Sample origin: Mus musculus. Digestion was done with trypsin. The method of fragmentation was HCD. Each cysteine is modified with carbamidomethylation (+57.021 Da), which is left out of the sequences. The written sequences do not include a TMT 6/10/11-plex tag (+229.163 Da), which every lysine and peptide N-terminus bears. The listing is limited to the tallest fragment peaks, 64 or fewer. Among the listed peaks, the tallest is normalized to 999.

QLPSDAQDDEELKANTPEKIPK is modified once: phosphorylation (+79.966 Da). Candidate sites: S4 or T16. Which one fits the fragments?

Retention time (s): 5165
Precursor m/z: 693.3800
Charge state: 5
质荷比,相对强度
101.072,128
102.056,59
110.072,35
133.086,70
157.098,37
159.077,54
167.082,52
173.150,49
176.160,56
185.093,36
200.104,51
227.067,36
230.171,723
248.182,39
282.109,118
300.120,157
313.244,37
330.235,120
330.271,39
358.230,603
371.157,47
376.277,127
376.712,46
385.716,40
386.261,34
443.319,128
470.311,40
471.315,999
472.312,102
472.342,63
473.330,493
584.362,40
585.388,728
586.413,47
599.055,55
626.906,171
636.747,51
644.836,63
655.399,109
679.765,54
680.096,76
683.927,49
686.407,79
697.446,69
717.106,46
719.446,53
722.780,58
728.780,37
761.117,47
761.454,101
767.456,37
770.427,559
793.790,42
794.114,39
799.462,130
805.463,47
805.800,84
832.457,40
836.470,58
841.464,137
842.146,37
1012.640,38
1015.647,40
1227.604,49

T16 is the modified position, so the peptide reads QLPSDAQDDEELKANT(+79.97)PEKIPK. Ion(s) b4 at 655.399, b5 at 770.427 and b6 at 841.464: match for T16, no match for S4.

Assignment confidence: 99%
Explained peaks: 471.315 is b2, 585.388 is y6++, 230.171 is intact tag, 358.230 is b1, 770.427 is b5, 473.330 is y2, 626.906 is y7-H3PO4++, 300.120 is internal PSD, 841.464 is b6, 101.072 is imm. Q, 443.319 is a2, 376.277 is y1, 330.235 is a1, 282.109 is internal PSD-H2O, 655.399 is b4, 697.446 is internal PEKI, 472.342 is y4++, 102.056 is imm. E, 719.446 is y9-H3PO4++, 167.082 is internal PS-H2O, 200.104 is internal AQ, 683.927 is y8-H3PO4++, 586.413 is y3, 371.157 is internal PSDA, 584.362 is internal PEK, 157.098 is internal PS-CO, 185.093 is internal PS